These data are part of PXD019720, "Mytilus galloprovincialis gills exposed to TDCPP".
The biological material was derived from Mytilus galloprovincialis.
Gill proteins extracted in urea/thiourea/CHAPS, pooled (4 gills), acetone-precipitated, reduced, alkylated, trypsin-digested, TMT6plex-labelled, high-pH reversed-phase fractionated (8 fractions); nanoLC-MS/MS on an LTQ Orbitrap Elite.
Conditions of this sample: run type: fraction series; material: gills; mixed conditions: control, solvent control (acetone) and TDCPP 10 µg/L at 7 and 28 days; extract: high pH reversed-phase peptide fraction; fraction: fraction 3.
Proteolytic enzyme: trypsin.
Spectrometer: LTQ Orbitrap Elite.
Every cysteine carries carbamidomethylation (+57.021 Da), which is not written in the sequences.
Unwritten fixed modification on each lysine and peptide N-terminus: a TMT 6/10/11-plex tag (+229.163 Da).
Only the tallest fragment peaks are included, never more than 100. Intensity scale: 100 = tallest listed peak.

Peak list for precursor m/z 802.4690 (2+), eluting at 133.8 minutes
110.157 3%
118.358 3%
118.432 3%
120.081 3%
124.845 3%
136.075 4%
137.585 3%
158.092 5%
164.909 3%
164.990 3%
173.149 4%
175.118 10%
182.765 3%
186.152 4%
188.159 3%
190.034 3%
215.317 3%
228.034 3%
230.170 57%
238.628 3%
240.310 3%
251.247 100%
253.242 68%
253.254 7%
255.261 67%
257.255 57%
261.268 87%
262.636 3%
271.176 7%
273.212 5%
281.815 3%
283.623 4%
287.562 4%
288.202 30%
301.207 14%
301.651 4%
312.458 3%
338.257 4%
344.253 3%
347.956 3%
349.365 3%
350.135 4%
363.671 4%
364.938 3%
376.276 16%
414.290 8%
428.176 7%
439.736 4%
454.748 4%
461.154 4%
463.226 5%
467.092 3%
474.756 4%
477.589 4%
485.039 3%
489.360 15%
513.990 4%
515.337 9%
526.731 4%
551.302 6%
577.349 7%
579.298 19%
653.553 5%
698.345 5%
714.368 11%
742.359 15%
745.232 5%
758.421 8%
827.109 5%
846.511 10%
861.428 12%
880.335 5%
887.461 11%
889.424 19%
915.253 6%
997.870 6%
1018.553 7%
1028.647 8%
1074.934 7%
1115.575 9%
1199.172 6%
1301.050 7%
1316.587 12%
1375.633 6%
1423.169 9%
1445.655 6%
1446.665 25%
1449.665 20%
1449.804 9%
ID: ALTAGDELDLK, very likely, 90%
PTMs: only the fixed ones
Calculated mass: 1602.9234 Da
Precursor mass error: +0.0 ppm
Bond coverage: 8 of 10
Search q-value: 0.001
Precursor neutral mass: 1602.923 Da
Labelled peaks: 230.170 = cleaved tag; 273.212 = a1; 301.207 = b1; 376.276 = y1; 414.290 = b2; 489.360 = y2; 515.337 = b3; 758.421 = b6; 846.511 = y5; 887.461 = b7; 1018.553 = y7; 1115.575 = b9